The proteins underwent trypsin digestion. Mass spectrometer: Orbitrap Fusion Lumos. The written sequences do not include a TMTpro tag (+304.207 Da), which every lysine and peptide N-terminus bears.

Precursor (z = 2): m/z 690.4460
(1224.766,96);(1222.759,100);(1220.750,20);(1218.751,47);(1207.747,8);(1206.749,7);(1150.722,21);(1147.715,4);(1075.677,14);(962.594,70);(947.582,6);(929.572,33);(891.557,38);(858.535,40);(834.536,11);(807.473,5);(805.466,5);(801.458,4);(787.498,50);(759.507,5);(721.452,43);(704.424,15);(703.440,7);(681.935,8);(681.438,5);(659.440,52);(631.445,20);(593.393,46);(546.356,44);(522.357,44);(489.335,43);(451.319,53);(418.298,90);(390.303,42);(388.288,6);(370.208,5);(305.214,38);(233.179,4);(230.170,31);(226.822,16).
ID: IAGIQAAK [secure]
Molecular formula: C50[13C]14H112N12[15N]4O16
Theoretical neutral mass: 1378.8793 Da
Error: -1.4 ppm
Intensity explained: 67%
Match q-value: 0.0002
Neutral mass: 1378.877 Da
Order not fixed by the main ion series: none
Explained peaks:
- tag ion, 305.214
- internal AGIQ, 370.208
- a1, 390.303
- b1, 418.298
- y1, 451.319
- b2, 489.335
- y2, 522.357
- b3, 546.356
- y3, 593.393
- a4, 631.445
- b4, 659.440
- parent-H2O++, 681.438
- parent-NH3++, 681.935
- y4-H2O, 703.440
- y4-NH3, 704.424
- y4, 721.452
- a5, 759.507
- b5, 787.498
- y5, 834.536
- b6, 858.535
- y6, 891.557
- b7, 929.572
- y7, 962.594